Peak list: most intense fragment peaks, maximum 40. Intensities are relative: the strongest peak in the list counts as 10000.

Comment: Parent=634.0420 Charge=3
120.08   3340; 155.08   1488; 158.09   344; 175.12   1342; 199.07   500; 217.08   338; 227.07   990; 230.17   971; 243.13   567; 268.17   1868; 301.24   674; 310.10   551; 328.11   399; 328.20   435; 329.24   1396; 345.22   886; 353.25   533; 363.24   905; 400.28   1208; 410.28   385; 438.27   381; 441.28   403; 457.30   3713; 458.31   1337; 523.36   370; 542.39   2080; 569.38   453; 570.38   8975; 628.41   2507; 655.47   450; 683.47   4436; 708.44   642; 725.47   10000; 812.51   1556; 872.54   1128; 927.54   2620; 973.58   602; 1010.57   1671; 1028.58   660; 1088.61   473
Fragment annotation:
725.47  y7
570.38  b4
683.47  b5
457.30  b3
120.08  F immonium
927.54  b7
628.41  y6
542.39  a4
268.17  internal PGL
1010.57  b8-H2O
812.51  b6
155.08  internal PG
329.24  b1
175.12  y1
458.31  y4
400.28  b2
872.54  y8
230.17  whole tag
363.24  y7++
345.22  y3
301.24  a1
1028.58  b8
708.44  y7-NH3
973.58  y9
243.13  internal LE
199.07  internal DT-H2O
1088.61  y10
655.47  a5
328.20  y3-NH3
441.28  y4-NH3
438.27  internal PGLLG
158.09  y1-NH3
217.08  internal DT
Sequence: [+229.1629]-VAGLLEDTFPGLLGLR
How sure: confident, 99%
Chemical formula: C85[13C]4H147N20[15N]O24
Theoretical neutral mass: 1899.1032 Da
Mass error: +0.5 ppm
Backbone bonds with an ion: 13 of 15
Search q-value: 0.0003
Source protein: Insulin-like growth factor-binding protein complex acid labile subunit (IGFALS, P35858)
Observed mass: 1899.104 Da

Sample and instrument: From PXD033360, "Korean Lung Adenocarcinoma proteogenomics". Taxon: Homo sapiens. The protease here was trypsin. Peptides were fragmented with HCD and the spectra were recorded on Q Exactive.